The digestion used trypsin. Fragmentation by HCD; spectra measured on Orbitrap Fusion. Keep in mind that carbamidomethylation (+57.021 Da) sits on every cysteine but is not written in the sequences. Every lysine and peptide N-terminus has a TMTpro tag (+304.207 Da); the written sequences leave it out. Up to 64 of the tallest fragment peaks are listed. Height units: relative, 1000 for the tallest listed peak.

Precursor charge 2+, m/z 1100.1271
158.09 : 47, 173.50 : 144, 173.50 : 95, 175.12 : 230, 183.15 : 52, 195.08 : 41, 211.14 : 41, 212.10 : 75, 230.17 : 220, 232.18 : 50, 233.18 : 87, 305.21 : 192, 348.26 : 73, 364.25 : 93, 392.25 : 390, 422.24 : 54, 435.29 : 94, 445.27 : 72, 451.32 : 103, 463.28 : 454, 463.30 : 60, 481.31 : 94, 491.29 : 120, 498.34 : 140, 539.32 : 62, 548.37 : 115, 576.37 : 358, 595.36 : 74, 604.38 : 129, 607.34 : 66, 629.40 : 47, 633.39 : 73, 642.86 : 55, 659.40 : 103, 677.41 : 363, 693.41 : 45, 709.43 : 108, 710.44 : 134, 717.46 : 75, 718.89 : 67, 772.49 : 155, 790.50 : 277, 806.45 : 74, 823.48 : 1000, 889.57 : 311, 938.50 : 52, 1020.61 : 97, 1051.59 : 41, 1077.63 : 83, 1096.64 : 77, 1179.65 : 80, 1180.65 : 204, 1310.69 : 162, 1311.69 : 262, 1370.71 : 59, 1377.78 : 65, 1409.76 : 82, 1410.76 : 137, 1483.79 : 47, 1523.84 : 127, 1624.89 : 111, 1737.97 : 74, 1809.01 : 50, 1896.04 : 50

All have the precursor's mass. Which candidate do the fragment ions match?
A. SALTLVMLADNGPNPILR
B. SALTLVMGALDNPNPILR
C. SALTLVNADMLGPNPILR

Answer: B

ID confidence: 99%
Assignments:
823.48  y7
463.28  b2
392.25  b1
677.41  b4
576.37  b3
889.57  b6
790.50  b5
175.12  y1
305.21  whole tag
1310.69  y12
772.49  b5-18
498.34  y4
1410.76  y13 isotope
548.37  a3
709.43  y6
659.40  b4-18
1020.61  b7
435.29  a2
481.31  y4-17
364.25  a1
1077.63  b8
1409.76  y13
1179.65  y11
212.10  internal-NP
595.36  y5-17
806.45  y7-17
445.27  b2-18
422.24  internal-PNPI
938.50  y8
183.15  internal-PI-28
158.09  y1-17
1051.59  y9
211.14  internal-PI
Likely interfering peptide: WLLLCNPGLAEIIVER/2 at m/z 1100.63, with b2 604.38, y5 629.40, b3 717.46, y10 1096.64, y12 1370.71, y13 1483.79